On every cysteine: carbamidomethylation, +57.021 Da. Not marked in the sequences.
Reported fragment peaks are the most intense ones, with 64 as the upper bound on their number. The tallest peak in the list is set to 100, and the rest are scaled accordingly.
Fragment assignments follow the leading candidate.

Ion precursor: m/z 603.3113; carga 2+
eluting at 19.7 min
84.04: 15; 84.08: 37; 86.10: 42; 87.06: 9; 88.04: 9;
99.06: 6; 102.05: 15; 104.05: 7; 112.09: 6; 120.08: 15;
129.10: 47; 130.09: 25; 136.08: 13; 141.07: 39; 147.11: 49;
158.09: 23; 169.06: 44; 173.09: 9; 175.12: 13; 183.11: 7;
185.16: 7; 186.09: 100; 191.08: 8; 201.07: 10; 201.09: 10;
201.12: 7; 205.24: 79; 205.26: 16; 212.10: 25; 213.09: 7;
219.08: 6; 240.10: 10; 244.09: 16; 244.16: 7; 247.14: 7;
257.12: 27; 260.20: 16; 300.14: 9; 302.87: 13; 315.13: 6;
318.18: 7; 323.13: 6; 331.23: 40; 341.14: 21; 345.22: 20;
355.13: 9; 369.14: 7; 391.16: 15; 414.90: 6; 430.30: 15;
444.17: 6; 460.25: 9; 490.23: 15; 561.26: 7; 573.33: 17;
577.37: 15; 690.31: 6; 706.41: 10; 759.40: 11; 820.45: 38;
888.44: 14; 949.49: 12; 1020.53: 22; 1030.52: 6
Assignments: 147.11 (y1) | 260.20 (y2) | 331.23 (y3) | 430.30 (y4) | 577.37 (y5) | 706.41 (y6) | 820.45 (y7) | 949.49 (y8) | 1020.53 (y9) | 186.09 (b2) | 257.12 (b3) | 129.10 (y1-H2O) | 130.09 (y1-NH3) | 169.06 (b2-NH3) | 240.10 (b3-NH3) | 369.14 (b4-NH3) | 158.09 (a2) | 173.09 (internal-AE-CO) | 201.09 (internal-AE) | 244.09 (internal-EN) | 247.14 (internal-FV) | 315.13 (internal-NAE) | 318.18 (internal-FVA) | 391.16 (internal-NEF) | 444.17 (internal-AENE) | 490.23 (internal-NEFV) | 84.04 (E-H2O immonium) | 84.08 (K-NH3 immonium) | 86.10 (L/I immonium) | 87.06 (N immonium) | 102.05 (E immonium) | 120.08 (F immonium)
Ranked matches:
#1 ANAENEFVALK (0.99)
Molecular formula: C53H84N14O18 | Mass error: -0.6 ppm | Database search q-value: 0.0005 | Protein: Keratin, type II cuticular Hb4 (Krt84, Q99M73) | Taxon: Mus musculus | Observed mass: 1204.608 Da

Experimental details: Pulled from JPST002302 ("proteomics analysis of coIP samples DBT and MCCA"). Organism(s): Mus musculus. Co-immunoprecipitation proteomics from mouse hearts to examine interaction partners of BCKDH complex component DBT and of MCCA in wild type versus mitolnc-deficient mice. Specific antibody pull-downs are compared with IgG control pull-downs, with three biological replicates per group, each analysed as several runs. Sample details: genotype: wild type; treatment: IgG control pull-down. Protein cleavage by trypsin. Tandem mass spectra were obtained on Q Exactive by means of HCD fragmentation.